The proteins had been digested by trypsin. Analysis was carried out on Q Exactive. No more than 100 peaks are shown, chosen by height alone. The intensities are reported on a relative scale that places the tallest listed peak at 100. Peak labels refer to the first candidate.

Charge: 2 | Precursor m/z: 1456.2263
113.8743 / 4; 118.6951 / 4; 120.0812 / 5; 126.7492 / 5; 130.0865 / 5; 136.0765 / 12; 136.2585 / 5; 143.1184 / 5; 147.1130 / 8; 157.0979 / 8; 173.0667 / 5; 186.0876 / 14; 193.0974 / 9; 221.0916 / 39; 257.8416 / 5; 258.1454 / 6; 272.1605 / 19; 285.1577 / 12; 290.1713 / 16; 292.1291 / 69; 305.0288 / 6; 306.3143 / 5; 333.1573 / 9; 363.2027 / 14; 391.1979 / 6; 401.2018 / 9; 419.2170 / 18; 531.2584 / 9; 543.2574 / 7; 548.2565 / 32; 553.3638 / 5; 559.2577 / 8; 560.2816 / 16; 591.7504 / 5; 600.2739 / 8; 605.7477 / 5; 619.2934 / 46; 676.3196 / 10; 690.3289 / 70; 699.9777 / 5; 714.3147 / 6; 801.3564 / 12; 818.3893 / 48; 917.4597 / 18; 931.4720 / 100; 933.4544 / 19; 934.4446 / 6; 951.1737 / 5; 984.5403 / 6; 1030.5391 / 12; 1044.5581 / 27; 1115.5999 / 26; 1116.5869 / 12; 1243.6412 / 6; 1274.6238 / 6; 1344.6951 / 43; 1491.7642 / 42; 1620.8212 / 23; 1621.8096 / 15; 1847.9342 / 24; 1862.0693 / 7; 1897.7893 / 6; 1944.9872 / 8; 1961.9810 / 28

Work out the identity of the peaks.
147.1130 y1, 290.1713 y2, 419.2170 y3, 548.2565 y4, 619.2934 y5, 690.3289 y6, 818.3893 y7, 931.4720 y8, 1044.5581 y9, 1115.5999 y10, 1344.6951 y12, 1491.7642 y13, 1620.8212 y14, 1847.9342 y16, 1961.9810 y17, 221.0916 b2, 292.1291 b3, 391.1979 b4, 130.0865 y1-NH3, 272.1605 y2-H2O, 401.2018 y3-H2O, 801.3564 y7-NH3, 933.4544 b9-NH3, 1274.6238 b12-NH3, 193.0974 a2, 363.2027 a4, 157.0979 VG internal, 186.0876 GQ internal, 285.1577 VGQ internal, 333.1573 GQF internal, 120.0812 Imm-F, 136.0765 Imm-Y

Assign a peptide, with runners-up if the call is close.
1. GYAVGQFNLNNLEFTQAILQAAEEE(+14.02)K (85%)

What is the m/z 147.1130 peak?
The ion observed at m/z 147.1130 is y1. It represents the last residue (K), charge 1+.

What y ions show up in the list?
y1, y2, y3, y4, y5, y6, y7, y8, y9, y10, y12, y13, y14, y16 and y17.